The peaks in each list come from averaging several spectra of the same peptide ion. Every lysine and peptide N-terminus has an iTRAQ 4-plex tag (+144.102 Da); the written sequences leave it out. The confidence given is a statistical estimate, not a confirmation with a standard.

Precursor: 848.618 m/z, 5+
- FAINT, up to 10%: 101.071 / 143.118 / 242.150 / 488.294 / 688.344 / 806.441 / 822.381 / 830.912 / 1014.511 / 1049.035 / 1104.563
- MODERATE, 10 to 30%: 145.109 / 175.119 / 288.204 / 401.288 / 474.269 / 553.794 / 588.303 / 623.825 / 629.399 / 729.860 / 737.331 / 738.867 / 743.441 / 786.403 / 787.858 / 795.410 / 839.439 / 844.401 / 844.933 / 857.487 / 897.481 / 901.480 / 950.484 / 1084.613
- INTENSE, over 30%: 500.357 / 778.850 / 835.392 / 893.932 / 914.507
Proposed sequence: ISEMGGKDS[Phospho]AETLVLQSQKSS[Phospho]QEEGIGNNEVILR (about even); else ISEMGGKDS[Phospho]AETLVLQSQKS[Phospho]SQEEGIGNNEVILR (less likely); else ISEMGGKDS[Phospho]AETLVLQS[Phospho]QKSSQEEGIGNNEVILR (less likely)
Interpreted peaks, taking the likeliest candidate: 101.071 [Q immonium] | 145.109 [whole tag] | 175.119 [y1] | 242.150 [internal-LQ] | 288.204 [y2] | 401.288 [y3] | 474.269 [b3] | 488.294 [internal-SQK] | 500.357 [y4] | 553.794 [b8++] | 588.303 [b9-H3PO4++] | 623.825 [b10-H3PO4++] | 629.399 [y5] | 688.344 [b11-H3PO4++] | 737.331 [b11++] | 738.867 [b12-H3PO4++] | 743.441 [y6] | 778.850 [b12-H2O++] | 787.858 [b12++] | 795.410 [b13-H3PO4++] | 835.392 [b13-H2O++] | 844.401 [b13++] | 857.487 [y7] | 893.932 [b14++] | 897.481 [y8-NH3] | 901.480 [b15-H3PO4++] | 914.507 [y8] | 1014.511 [b16++] | 1084.613 [y10]

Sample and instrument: The sample analysed here came from Mus musculus. Which fragmentation method? HCD.